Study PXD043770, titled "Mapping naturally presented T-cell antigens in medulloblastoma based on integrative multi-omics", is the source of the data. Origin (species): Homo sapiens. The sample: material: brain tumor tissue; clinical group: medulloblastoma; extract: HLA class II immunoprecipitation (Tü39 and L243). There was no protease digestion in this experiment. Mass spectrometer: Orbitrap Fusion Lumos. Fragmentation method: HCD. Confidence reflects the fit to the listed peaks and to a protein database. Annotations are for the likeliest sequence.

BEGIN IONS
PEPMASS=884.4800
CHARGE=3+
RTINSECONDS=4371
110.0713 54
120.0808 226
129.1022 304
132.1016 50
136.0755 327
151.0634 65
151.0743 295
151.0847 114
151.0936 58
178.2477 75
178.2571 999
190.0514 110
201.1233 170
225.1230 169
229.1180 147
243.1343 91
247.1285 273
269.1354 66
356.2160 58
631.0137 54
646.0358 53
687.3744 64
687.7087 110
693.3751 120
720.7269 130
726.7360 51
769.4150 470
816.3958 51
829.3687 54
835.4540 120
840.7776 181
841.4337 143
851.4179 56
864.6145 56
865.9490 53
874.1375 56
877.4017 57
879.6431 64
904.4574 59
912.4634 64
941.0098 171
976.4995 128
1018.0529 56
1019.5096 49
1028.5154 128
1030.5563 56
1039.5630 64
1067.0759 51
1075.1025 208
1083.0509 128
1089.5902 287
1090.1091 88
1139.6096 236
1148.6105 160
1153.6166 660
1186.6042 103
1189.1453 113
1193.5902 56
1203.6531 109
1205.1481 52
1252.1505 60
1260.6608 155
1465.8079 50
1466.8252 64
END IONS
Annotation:
132.1016 y1 +L
247.1285 y2 +D
1186.6042 y11
1148.6105 y20++
1205.1481 y21++ +L
243.1343 b2 +[Acetyl]-SI
356.2160 b3 +L
1465.8079 b12
1039.5630 b18++
1153.6166 b20++ +VE
1260.6608 b22++ +VD
229.1180 y2-H2O
1019.5096 y18-NH3++
1139.6096 y20-H2O++
225.1230 b2-H2O
1030.5563 b18-H2O++
1252.1505 b22-NH3++
110.0713 imm(H)
120.0808 imm(F)
Suggested sequence: [Acetyl]-SILKIHAREIFDSRGNPTVEVDL
Match confidence: 0.90
Next best: n/a
PTMs: acetylation on the N-terminus | Calculated mass: 2650.4079 Da | Share of listed intensity explained: 30% | Cleavages seen: 7 of 22 | Measured neutral mass: 2650.418 Da